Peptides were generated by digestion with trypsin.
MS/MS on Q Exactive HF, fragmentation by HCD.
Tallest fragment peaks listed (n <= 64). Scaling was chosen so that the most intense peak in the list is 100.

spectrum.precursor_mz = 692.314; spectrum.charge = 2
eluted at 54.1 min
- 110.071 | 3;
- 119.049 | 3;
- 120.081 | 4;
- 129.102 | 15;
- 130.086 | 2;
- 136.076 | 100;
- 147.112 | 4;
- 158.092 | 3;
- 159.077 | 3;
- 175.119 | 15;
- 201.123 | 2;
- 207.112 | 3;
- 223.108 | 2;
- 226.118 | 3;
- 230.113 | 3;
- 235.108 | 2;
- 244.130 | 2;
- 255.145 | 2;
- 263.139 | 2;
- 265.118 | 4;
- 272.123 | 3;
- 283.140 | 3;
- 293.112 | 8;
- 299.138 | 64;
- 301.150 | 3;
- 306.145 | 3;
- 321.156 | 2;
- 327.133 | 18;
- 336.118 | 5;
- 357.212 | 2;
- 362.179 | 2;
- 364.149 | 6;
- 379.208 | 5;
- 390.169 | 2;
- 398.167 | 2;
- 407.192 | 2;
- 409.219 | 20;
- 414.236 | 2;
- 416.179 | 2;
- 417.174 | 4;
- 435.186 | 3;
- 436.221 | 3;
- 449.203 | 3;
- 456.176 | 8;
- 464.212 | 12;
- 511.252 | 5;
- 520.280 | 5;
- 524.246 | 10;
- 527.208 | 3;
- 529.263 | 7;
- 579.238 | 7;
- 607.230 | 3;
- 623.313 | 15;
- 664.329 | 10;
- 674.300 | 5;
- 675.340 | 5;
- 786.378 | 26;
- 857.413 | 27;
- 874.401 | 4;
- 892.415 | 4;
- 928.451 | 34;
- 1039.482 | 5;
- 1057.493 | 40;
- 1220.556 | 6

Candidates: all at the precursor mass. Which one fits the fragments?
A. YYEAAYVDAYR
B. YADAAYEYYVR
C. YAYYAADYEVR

Candidate A. b and y ions matched: 12 for A, 4 for B and 4 for C.

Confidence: 0.99
Ion assignments: {"y1+": 175.119, "y3+": 409.219, "y4+": 524.246, "y5+": 623.313, "y6+": 786.378, "y7+": 857.413, "y8+": 928.451, "y9+": 1057.493, "y10+": 1220.556, "b2+": 327.133, "b3+": 456.176, "b4+": 527.208, "y1-NH3+": 158.092, "y2-NH3+": 321.156, "y9-H2O+": 1039.482, "a2+": 299.138, "int. AY-CO": 207.112, "int. AY": 235.108, "int. YV": 263.139, "int. YE-CO": 265.118, "int. EAA": 272.123, "int. YE": 293.112, "int. AAY": 306.145, "int. YEA": 364.149, "int. YEAA": 435.186, "int. AYVD": 449.203, "immonium Y": 136.076}